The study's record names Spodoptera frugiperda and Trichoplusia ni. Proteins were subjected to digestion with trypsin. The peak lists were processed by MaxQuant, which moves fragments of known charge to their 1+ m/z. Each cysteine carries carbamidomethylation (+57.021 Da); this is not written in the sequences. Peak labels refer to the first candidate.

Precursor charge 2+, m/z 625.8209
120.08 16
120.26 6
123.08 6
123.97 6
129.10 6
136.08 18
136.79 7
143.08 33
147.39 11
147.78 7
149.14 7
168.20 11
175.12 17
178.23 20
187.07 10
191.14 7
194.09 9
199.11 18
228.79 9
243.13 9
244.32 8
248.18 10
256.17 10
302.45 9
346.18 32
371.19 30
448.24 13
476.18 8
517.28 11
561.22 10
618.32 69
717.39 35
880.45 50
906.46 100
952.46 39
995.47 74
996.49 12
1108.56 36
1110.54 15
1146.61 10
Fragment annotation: 995.47 [y8], 618.32 [y5], 880.45 [y7], 1108.56 [y9], 717.39 [y6], 143.08 [b1], 371.19 [b3], 136.08 [imm(Y)], 175.12 [y1], 517.28 [y4], 256.17 [b2]
Top candidate: [+43.0058]-VLDYVTEVNR
Estimated probability: 85%
Lower-ranked matches: none of these, 15%
Mass error: -2.4 ppm
Bonds covered: 7 of 9
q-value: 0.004
Measured neutral mass: 1249.627 Da
Order not fixed by the main ion series: E7-N9